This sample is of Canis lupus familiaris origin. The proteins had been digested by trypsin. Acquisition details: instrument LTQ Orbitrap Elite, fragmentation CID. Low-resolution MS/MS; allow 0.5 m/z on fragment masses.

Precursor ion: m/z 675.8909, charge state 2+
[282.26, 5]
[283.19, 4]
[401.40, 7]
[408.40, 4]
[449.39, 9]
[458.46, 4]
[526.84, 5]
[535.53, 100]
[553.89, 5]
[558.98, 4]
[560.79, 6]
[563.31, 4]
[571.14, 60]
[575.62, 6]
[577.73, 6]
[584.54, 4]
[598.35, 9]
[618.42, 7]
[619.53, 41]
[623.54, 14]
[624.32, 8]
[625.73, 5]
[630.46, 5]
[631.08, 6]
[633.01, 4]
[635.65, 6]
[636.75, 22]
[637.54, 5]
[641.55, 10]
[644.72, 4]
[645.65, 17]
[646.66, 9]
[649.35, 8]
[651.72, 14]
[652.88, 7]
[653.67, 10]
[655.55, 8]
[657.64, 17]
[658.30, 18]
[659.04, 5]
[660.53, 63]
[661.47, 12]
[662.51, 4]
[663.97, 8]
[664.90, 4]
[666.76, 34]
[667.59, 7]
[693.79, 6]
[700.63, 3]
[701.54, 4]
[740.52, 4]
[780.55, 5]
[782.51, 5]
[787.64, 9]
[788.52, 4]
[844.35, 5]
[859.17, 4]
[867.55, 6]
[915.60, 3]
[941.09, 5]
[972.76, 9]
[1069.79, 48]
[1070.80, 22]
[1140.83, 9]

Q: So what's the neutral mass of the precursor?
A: Mass (neutral) 1349.767 Da, computed as (m/z − 1.00728) × 2.

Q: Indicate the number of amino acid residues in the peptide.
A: 13 residues.

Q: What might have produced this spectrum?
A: LPAPGQSEGLLLR, 99%

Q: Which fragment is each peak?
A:
y3: 401.40
y6: 700.63
y7: 787.64
y8: 915.60
y8²⁺: 458.46
y9: 972.76
y10: 1069.79
y10²⁺: 535.53
y11: 1140.83
y11²⁺: 571.14
y12²⁺: 619.53
b3: 282.26
b8: 780.55
y8-H2O²⁺: 449.39
a5: 408.40
a7: 623.54
parent-H2O²⁺: 666.76
y7 iso1: 788.52
y10 iso1: 1070.80